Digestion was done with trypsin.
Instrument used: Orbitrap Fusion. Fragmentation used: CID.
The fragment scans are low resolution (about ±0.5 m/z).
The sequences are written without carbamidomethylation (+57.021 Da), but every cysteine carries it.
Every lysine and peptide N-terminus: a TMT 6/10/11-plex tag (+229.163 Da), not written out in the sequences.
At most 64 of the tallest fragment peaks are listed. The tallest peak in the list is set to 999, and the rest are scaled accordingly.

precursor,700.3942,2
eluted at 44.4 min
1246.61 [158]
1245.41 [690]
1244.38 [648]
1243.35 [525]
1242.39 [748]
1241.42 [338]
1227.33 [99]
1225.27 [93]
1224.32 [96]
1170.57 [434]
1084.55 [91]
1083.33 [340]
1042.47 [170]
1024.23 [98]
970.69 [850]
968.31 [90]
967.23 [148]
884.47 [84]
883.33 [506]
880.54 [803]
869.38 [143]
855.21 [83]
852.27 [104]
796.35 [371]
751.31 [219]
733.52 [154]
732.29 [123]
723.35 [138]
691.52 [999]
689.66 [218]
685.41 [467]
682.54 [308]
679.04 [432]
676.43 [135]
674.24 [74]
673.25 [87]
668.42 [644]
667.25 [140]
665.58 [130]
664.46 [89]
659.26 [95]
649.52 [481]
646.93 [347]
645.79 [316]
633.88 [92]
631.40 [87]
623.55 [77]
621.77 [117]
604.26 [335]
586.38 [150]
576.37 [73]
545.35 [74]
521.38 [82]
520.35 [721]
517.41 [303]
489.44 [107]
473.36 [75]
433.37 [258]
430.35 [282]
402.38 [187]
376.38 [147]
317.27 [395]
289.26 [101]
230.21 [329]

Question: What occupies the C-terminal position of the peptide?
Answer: The residue is lysine (K).

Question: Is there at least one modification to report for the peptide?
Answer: No reportable modification.

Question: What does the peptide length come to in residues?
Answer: 9 residues.

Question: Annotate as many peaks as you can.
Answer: 376.38: y1 | 433.37: y2 | 520.35: y3 | 649.52: y4 | 796.35: y5 | 883.33: y6 | 970.69: y7 | 317.27: b1 | 430.35: b2 | 517.41: b3 | 604.26: b4 | 751.31: b5 | 880.54: b6 | 631.40: y4-H2O | 586.38: b4-H2O | 733.52: b5-H2O | 289.26: a1 | 402.38: a2 | 489.44: a3 | 576.37: a4 | 691.52: parent-H2O^2 | 521.38: y3 iso1 | 884.47: y6 iso1

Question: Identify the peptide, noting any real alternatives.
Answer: SLSSFESGK
Confidence: 99%

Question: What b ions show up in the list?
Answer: b1, b2, b3, b4, b5 and b6.

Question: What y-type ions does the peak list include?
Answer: y1, y2, y3, y4, y5, y6 and y7.

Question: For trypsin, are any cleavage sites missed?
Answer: No, none.

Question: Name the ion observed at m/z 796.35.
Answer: Ion: y5. m/z: 796.35. Corresponds to the last 5 residues (FESGK), charge 1+.